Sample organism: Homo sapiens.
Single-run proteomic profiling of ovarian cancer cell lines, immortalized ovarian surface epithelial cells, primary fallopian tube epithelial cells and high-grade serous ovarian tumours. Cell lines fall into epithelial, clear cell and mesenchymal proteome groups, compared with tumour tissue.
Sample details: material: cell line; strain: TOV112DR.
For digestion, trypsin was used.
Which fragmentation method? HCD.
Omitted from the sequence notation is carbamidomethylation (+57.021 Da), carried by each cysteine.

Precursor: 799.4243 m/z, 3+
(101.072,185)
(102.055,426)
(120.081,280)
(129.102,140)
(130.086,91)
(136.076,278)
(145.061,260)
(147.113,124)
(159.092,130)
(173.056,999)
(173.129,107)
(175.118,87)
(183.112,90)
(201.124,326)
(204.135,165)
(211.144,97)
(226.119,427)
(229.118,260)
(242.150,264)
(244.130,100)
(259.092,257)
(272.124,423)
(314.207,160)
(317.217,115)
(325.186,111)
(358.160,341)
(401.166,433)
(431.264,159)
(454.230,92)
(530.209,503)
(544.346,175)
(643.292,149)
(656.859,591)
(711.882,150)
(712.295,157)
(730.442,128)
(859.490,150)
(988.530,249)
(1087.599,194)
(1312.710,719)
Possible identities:
  [Carbamyl]-EVEEISLLQPQVEESVLNLGK	99%
Modified residues: carbamylation on the N-terminus; Molecular formula: C104H174N26O38; Monoisotopic mass: 2395.2482 Da; Precursor error: +1.2 ppm; Share of listed intensity explained: 90%; Organism: Homo sapiens; Observed mass: 2395.251 Da; Order not fixed by the main ion series: S6-Q9, P10-Q11, S15-V16
Interpreted peaks:
101.072  imm Q
102.055  imm E
129.102  y1-H2O
130.086  y1-NH3
145.061  a1
147.113  y1
173.056  b1
173.129  int(IS-CO)
183.112  int(IS-H2O)
201.124  int(IS)
204.135  y2
226.119  int(QP)
229.118  int(VE)
242.150  int(LQ)
244.130  a2
259.092  int(EE)
272.124  b2
314.207  int(ISL)
317.217  y3
325.186  int(PQV)
358.160  int(VEE)
401.166  b3
431.264  y4
454.230  int(PQVE)
530.209  b4
544.346  y5
643.292  b5
656.859  y12²⁺
711.882  y13-H2O²⁺
730.442  y7
859.490  y8
988.530  y9
1087.599  y10
1312.710  y12